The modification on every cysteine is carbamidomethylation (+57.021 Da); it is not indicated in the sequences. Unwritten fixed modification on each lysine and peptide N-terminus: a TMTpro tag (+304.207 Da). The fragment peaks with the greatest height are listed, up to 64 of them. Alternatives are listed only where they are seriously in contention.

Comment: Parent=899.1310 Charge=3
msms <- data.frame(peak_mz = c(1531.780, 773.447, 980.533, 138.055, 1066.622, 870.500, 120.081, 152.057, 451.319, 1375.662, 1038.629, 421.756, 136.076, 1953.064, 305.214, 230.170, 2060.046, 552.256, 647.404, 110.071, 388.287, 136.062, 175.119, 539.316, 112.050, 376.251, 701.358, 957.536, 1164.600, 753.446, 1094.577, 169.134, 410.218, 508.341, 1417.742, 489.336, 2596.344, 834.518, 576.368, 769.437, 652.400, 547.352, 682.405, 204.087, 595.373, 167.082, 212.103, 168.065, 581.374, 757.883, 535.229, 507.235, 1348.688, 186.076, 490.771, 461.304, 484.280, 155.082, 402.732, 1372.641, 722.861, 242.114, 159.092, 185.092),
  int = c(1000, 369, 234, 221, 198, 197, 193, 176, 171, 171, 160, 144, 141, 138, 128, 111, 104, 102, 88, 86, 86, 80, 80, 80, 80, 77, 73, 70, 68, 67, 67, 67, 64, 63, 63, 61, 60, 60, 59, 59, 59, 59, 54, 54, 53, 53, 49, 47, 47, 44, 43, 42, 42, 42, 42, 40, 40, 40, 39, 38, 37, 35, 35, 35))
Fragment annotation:
y1 +K	451.319
y2 +G	508.341
y3 +S	595.373
y4 +S	682.405
y5 +S	769.437
y7 +PN	980.533
y7^2+	490.771
y8 +N	1094.577
y12	1531.780
b1 +A	376.251
b2 +L	489.336
b3 +S	576.368
b4 +A	647.404
b9	1164.600
y12-NH3^2+	757.883
b6-H3PO4	773.447
b7-H3PO4	870.500
b9-H3PO4	1066.622
internal-PG	155.082
internal-NP	212.103
internal-PPGWN	552.256
imm W	159.092
cleaved tag	305.214
Possible identities:
- ALSAGS[Phospho]PPVPPGWNPNSSSGK - 99%
Molecular formula: C104[13C]14H186N27[15N]4O38P
Precursor error: +1.8 ppm
Share of listed intensity explained: 49%
Bond coverage: 12 of 20
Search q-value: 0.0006
Source protein: Homeobox protein DLX-1 (Dlx1, G3V669)
Protein positions: 204-224
Neutral mass: 2694.371 Da
Stretches of unproven order: G5-V9, P10-W13, P15-N16

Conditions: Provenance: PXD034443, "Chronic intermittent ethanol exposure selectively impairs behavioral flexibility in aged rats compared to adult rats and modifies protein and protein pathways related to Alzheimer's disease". The sample comes from Rattus norvegicus. Sample details: material: hippocampus; time: young adult (8 weeks old at start); extract: phosphopeptide enrichment; tmt mix: ethanol gavage and water gavage rats; fraction: 10. Proteolytic enzyme: trypsin. The instrument was Q Exactive HF.